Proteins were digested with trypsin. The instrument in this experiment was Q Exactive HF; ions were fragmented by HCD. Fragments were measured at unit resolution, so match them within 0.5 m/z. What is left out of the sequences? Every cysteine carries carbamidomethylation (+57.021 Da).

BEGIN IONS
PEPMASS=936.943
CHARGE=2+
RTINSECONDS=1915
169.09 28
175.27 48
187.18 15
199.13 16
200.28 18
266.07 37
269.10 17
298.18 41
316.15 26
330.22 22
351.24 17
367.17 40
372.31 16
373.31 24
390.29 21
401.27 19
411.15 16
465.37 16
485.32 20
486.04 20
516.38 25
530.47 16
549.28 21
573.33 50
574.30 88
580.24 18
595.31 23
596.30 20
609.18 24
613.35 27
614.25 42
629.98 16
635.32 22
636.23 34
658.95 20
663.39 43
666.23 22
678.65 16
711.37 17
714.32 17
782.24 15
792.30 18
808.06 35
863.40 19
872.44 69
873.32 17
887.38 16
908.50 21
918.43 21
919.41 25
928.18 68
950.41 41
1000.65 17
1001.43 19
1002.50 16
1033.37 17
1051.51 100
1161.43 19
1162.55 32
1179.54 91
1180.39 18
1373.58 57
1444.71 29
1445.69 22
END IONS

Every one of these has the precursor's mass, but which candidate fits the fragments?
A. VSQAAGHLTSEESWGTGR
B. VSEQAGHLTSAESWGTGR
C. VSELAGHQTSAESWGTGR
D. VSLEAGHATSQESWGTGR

Answer: C
Ion matches (b and y): 6 for A, 10 for B, 14 for C and 10 for D.

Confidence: high
Fragment matches: 1051.51 -> y10; 1179.54 -> y11; 928.18 -> precursor-H2O^2+; 1373.58 -> y13; 175.27 -> y1; 663.39 -> y6; 298.18 -> b3-H2O; 950.41 -> y9; 1162.55 -> y11-NH3; 1444.71 -> y14; 169.09 -> b2-H2O; 316.15 -> b3; 1445.69 -> y14 isotope; 390.29 -> y4; 658.95 -> y12^2+; 401.27 -> a4; 863.40 -> y8; 792.30 -> y7; 1180.39 -> y11 isotope; 887.38 -> y17^2+; 411.15 -> b4-H2O; 372.31 -> y4-H2O; 187.18 -> b2